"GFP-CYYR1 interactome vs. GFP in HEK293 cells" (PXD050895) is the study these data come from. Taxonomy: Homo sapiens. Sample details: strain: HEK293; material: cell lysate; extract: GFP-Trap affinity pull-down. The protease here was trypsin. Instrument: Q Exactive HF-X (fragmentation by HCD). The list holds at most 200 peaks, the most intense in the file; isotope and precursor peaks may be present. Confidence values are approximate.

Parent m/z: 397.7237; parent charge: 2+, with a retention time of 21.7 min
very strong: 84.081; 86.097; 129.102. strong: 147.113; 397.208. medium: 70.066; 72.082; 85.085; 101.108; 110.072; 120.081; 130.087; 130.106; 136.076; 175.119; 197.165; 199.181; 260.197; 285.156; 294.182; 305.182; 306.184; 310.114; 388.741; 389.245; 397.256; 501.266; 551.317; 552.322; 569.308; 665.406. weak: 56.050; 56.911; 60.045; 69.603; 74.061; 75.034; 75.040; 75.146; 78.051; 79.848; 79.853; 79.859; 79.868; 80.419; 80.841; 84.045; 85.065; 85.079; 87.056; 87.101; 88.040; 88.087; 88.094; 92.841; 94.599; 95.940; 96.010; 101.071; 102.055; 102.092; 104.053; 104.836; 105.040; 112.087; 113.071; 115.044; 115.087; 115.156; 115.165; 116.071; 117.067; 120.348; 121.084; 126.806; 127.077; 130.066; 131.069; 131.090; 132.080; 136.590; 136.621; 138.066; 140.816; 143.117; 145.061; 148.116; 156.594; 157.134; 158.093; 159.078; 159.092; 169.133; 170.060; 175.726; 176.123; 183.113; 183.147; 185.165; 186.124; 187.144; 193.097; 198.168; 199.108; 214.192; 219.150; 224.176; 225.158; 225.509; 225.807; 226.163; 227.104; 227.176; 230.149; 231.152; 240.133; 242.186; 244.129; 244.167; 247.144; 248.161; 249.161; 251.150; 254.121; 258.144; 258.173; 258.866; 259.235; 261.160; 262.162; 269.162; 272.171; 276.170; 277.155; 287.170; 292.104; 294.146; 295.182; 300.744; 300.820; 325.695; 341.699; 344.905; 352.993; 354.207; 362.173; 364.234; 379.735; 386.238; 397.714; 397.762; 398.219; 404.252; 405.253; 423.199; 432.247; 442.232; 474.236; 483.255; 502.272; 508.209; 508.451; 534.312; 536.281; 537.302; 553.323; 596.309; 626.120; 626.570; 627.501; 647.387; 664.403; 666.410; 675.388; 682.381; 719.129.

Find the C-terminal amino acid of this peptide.
K, that is, lysine.

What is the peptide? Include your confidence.
SGLKDFK (high)

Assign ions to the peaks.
[(84.081, "K-NH3 immonium"), (129.102, "y1-H2O"), (86.097, "L/I immonium"), (147.113, "y1"), (130.087, "y1-NH3"), (85.085, "K-NH3 immonium M+1"), (294.182, "y2"), (130.106, "y1-H2O M+1"), (101.108, "K immonium"), (120.081, "F immonium"), (501.266, "b5"), (60.045, "a1"), (87.101, "L/I immonium M+1"), (148.116, "y1 M+1"), (258.144, "b3"), (354.207, "y6++"), (88.040, "D immonium"), (145.061, "b2"), (483.255, "b5-H2O"), (117.067, "a2"), (276.170, "y2-H2O"), (537.302, "y4"), (230.149, "a3"), (502.272, "b5 M+1"), (240.133, "b3-H2O"), (386.238, "b4"), (131.090, "y1-NH3 M+1"), (325.695, "y5++"), (295.182, "y2 M+1"), (277.155, "y2-NH3"), (121.084, "F immonium M+1")]
Probable second peptide in the scan: KIFVGTK, 2+, precursor 396.75. Ions: b2 242.186, y2 248.161, y3 305.182, y4 404.252, y5 551.317, y6 664.403